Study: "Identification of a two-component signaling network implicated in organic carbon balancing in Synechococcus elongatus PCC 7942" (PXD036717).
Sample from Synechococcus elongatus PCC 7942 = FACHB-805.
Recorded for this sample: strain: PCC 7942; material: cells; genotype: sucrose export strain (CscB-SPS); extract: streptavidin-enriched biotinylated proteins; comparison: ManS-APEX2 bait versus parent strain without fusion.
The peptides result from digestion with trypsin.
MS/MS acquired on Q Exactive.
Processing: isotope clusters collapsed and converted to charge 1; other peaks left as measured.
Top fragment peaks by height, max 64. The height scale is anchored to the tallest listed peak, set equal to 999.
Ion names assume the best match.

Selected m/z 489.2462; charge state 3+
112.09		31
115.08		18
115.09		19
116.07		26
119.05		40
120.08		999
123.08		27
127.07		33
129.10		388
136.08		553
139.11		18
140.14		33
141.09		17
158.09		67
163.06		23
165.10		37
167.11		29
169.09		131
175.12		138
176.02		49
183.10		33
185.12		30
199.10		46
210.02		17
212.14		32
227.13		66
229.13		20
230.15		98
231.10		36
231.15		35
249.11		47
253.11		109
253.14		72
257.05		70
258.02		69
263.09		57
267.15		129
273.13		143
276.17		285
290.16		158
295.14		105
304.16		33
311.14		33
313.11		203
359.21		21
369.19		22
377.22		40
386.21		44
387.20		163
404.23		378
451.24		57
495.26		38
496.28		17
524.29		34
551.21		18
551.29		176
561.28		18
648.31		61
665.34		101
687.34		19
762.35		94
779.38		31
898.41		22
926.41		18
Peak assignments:
- 175.12: y1+ +R
- 276.17: y2+ +T
- 404.23: y3+ +Q
- 551.29: y4+ +F
- 665.34: y5+ +N
- 779.38: y6+ +N
- 230.15: b2+ +TK
- 377.22: b3+ +F
- 524.29: b4+ +F
- 687.34: b5+ +Y
- 158.09: y1-NH3+
- 386.21: y3-H2O+
- 387.20: y3-NH3+
- 648.31: y5-NH3+
- 762.35: y6-NH3+
- 212.14: b2-H2O+
- 359.21: b3-H2O+
- 898.41: b7-NH3+
- 267.15: internal FF-CO
- 295.14: internal FF
- 311.14: internal FY
- 112.09: Imm-R-NH3
- 120.08: Imm-F
- 136.08: Imm-Y
Suggested sequence: TKFFYNNFQTR [confident, 98%]
Formula: C69H96N18O18; Calculated mass: 1464.7150 Da; Error: +1.2 ppm; Bond coverage: 9 of 10; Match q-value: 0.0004; Stretches of unproven order: T1-K2